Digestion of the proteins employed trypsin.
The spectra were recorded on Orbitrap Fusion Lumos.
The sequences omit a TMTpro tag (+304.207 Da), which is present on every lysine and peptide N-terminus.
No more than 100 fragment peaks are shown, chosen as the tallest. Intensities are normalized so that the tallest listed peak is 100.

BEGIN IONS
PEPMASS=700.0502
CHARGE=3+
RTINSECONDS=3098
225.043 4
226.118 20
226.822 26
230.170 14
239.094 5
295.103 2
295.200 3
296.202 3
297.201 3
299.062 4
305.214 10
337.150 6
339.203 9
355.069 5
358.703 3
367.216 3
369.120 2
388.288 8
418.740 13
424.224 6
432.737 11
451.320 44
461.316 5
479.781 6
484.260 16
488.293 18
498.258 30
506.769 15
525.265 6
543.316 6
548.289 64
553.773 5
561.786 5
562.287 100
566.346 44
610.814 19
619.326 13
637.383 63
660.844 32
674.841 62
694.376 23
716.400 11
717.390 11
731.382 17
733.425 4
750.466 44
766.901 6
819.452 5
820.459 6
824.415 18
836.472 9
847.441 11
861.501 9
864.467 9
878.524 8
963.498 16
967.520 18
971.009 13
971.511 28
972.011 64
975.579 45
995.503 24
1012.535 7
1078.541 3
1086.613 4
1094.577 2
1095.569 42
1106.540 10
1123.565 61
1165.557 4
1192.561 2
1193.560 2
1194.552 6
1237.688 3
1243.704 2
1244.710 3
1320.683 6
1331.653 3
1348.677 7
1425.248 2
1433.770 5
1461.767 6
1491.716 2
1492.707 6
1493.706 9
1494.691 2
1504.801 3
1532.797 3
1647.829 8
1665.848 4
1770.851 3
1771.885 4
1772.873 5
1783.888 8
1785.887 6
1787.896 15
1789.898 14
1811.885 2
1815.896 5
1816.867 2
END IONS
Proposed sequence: RTGNMMQPQLADK
Confidence in the match: 99%
Formula: C76[13C]14H154N22[15N]4O26S2
Calculated monoisotopic mass: 2097.1320 Da
Intensity explained: 62%
Cleavages seen: 10 of 12
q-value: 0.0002
Matched peaks:
ion	m/z
int. QP	226.118
cleaved tag	305.214
int. PQL	339.203
b4-NH3++	358.703
b4++	367.216
b5-NH3++	424.224
b5++	432.737
y1+	451.320
b1+	461.316
y6-NH3++	479.781
y6++	488.293
b6++	498.258
int. PQLAD	525.265
y7-H2O++	543.316
b7-NH3++	553.773
b7++	562.287
y2+	566.346
b8++	610.814
y3+	637.383
b9++	674.841
precursor-NH3+++	694.376
b4-NH3+	716.400
b10++	731.382
b4+	733.425
y4+	750.466
b11++	766.901
b12++	824.415
a5+	836.472
b5-NH3+	847.441
y5-NH3+	861.501
b5+	864.467
y5+	878.524
y6+	975.579
b6+	995.503
y7-NH3+	1086.613
a7+	1095.569
b7-NH3+	1106.540
b7+	1123.565
a9+	1320.683
b9-NH3+	1331.653
b9+	1348.677
a10+	1433.770
b10+	1461.767
a11+	1504.801
b11+	1532.797
b12+	1647.829